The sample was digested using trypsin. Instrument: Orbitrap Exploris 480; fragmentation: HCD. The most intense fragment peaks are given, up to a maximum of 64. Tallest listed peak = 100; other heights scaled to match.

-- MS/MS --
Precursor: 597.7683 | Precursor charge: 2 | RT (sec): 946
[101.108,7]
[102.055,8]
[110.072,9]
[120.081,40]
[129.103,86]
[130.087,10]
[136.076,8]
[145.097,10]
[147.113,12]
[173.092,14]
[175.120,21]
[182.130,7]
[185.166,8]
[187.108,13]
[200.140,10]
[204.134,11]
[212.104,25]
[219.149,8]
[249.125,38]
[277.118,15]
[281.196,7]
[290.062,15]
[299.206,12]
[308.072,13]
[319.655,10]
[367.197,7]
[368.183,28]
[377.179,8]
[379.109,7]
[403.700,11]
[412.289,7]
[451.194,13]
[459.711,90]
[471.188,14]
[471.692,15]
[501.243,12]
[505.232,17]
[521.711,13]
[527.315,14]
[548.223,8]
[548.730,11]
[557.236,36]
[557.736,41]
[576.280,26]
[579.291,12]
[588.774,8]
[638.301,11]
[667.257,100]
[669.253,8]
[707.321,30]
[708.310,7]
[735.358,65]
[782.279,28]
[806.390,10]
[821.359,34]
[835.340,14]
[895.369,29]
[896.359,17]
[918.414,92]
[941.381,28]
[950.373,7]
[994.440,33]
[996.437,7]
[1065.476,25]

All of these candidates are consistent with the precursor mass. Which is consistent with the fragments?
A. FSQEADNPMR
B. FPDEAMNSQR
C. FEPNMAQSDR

Pick C, FEPNMAQSDR.

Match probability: 0.99
Matched peaks:
175.12 → y1
377.18 → y3
505.23 → y4
576.28 → y5
707.32 → y6
821.36 → y7
918.41 → y8
459.71 → y8^2+
277.12 → b2
451.19 → y8-NH3^2+
471.19 → b4-NH3
249.13 → a2
102.06 → imm(E)
120.08 → imm(F)